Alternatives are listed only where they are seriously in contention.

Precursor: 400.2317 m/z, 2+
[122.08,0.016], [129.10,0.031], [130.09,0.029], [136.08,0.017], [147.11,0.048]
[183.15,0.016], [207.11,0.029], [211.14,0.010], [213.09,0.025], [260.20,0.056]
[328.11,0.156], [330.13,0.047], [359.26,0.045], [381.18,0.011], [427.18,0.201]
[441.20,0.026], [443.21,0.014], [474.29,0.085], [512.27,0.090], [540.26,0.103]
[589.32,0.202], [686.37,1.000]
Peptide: LPDDVLK
Conf.: 99%
Theoretical neutral mass: 798.4487 Da
Error: +0.2 ppm
Cleavages seen: 6 of 6
Protein match: ATP-dependent Clp protease ATP-binding subunit ClpL (clpL, Q99R88)
Residues: 287-293
Protein's organism: Staphylococcus aureus
Precursor neutral mass: 798.449 Da
Order not shown by the fragments: none
Ions assigned: 129.10 = y1-H2O, 130.09 = y1-NH3, 147.11 = y1, 183.15 = a2, 211.14 = b2, 213.09 = internal-PD, 260.20 = y2, 328.11 = internal-PDD, 330.13 = internal-DDV, 359.26 = y3, 427.18 = internal-PDDV, 441.20 = b4, 443.21 = internal-DDVL, 474.29 = y4, 512.27 = a5, 540.26 = b5, 589.32 = y5, 686.37 = y6

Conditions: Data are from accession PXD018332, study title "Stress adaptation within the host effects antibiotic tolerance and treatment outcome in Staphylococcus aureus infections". Source species: Staphylococcus aureus. Sample conditions: extract: insoluble protein fraction, trypsin digest. Digest: trypsin. MS instrument: Q Exactive.